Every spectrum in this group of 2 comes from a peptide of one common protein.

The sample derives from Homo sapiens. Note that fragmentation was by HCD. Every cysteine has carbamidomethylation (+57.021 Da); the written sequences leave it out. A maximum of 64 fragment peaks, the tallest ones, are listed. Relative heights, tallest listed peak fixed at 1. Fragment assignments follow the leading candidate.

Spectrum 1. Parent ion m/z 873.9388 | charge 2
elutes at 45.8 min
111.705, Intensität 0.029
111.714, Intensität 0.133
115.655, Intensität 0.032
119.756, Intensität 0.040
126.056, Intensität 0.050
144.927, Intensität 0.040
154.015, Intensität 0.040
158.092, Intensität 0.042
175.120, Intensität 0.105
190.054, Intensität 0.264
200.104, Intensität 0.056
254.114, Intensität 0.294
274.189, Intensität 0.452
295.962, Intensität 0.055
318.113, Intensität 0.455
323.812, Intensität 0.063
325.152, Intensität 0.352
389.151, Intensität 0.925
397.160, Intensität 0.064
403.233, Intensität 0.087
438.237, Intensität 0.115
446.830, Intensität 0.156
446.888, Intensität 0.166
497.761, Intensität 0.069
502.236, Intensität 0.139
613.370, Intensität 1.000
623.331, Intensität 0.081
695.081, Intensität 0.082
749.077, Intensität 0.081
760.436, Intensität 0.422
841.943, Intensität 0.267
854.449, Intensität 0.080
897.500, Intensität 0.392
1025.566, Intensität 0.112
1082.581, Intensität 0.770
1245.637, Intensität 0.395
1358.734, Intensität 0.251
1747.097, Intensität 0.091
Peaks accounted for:
158.092  y1-NH3
175.120  y1
190.054  b1
200.104  QA internal
254.114  b2-CH4SO
274.189  y2
318.113  b2
325.152  b3-CH4SO
389.151  b3
403.233  y3
438.237  b4-CH4SO
502.236  b4
613.370  y5
623.331  y10++
760.436  y6
841.943  parent-CH4SO++
897.500  y7
1025.566  y8
1082.581  y9
1245.637  y10
1358.734  y11
Top hit: [Acetyl]-M[Oxidation]QALYGQHFPIEVR
Confidence: almost certain

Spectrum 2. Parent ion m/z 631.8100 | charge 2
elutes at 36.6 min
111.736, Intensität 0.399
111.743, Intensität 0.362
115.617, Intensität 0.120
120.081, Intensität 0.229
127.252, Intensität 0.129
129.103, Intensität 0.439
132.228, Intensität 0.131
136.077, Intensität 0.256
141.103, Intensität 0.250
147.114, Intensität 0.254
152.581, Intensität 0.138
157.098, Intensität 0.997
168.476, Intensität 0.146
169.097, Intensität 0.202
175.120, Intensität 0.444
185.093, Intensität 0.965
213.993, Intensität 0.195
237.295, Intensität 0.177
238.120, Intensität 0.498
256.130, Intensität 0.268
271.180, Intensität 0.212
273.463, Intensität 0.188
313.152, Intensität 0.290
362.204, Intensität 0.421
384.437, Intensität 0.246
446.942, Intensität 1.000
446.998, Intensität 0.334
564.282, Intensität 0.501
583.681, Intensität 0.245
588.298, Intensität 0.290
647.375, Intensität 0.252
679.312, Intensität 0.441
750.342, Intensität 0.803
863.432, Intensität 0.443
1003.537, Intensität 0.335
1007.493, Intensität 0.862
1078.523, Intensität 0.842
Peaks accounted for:
129.103  y1-H2O
141.103  PA-CO internal
147.114  y1
157.098  a2
169.097  PA internal
185.093  b2
238.120  b3-H2O
256.130  b3
313.152  b4
362.204  y3
564.282  y5
588.298  y12++
679.312  y6
750.342  y7
863.432  y8
1007.493  y10
1078.523  y11
Top hit: SPAGSLADAMSQK
Confidence: almost certain

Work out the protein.
Signal transducer and activator of transcription 5B (STAT5B, P51692).

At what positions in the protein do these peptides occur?
MQALYGQHFPIEVR (18-31), SPAGSLADAMSQK (128-140).

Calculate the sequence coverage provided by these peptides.
They cover 3% of the protein, 27 of its 787 residues.